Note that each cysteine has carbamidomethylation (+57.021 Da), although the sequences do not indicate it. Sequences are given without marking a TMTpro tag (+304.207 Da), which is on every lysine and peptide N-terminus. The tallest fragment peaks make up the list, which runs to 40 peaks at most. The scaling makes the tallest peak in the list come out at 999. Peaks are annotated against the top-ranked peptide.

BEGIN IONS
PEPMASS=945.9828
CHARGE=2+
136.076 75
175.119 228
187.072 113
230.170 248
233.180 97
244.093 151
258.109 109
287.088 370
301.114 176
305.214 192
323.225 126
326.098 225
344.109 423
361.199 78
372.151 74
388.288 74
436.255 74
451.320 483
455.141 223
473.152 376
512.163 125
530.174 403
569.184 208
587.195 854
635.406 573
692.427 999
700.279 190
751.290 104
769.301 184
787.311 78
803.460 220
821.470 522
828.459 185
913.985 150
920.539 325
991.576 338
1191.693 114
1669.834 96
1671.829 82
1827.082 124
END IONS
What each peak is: 136.08 is immonium Y, 175.12 is y(1), 305.21 is cleaved tag, 436.26 is b(1), 828.46 is y(7)-CH4SO, 913.99 is prec-CH4SO++
Candidate sequences:
1) MLTAYDLM[Oxidation]IQESR (confidence 50%)
2) M[Oxidation]LTAYDLMIQESR (confidence 10%)
The fragments leave the site open.
Neutral mass: 1889.951 Da

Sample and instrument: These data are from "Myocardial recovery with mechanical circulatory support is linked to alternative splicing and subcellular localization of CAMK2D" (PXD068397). Sampled organism(s): Homo sapiens. The sample was digested using trypsin. Instrument of acquisition: Q Exactive HF-X. Fragments with a clear isotope pattern were recalculated as singly charged ions.